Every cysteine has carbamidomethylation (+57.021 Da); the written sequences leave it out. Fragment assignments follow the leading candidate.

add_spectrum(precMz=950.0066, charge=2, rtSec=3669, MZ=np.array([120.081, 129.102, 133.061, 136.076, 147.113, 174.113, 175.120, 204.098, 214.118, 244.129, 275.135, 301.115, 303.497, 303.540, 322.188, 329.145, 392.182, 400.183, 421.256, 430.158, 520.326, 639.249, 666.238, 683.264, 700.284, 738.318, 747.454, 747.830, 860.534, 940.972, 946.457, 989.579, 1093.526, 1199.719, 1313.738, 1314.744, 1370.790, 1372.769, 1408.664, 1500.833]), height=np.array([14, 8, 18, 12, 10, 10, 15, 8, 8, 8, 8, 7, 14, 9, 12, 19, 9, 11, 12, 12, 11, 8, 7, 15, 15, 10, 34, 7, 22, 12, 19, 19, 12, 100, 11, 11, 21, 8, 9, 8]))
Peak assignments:
- y(1), 175.12
- y(2), 322.19
- y(3), 421.26
- y(4), 520.33
- y(7), 747.45
- y(8), 860.53
- y(9), 989.58
- y(11), 1199.72
- y(13), 1370.79
- b(2), 214.12
- b(3), 329.15
- b(4), 400.18
- b(7), 700.28
- b(7)-NH3, 683.26
- internal NDA, 301.12
- internal NDAE, 430.16
- immonium F, 120.08
Match: VNDAEGNPIEIGAVVVFR 0.99
Mods: none | Bond coverage: 12 of 17 | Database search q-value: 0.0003 | From protein: SPFH domain-containing protein (KB449_07870, A0ABT6TFZ3) | Residues the ladder does not order: V1-N2, G6-N7, P8-I9, G12-V14

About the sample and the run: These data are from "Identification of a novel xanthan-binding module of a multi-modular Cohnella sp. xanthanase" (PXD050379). The biological material was derived from Cohnella sp. Sample conditions: strain: 56 VKM B-36720; genome: JAZDQE000000000; material: culture supernatant (secretome); extract: in-gel tryptic digest. The peptides come from proteins digested with trypsin. Instrument used: Q Exactive HF. Fragmentation used: HCD.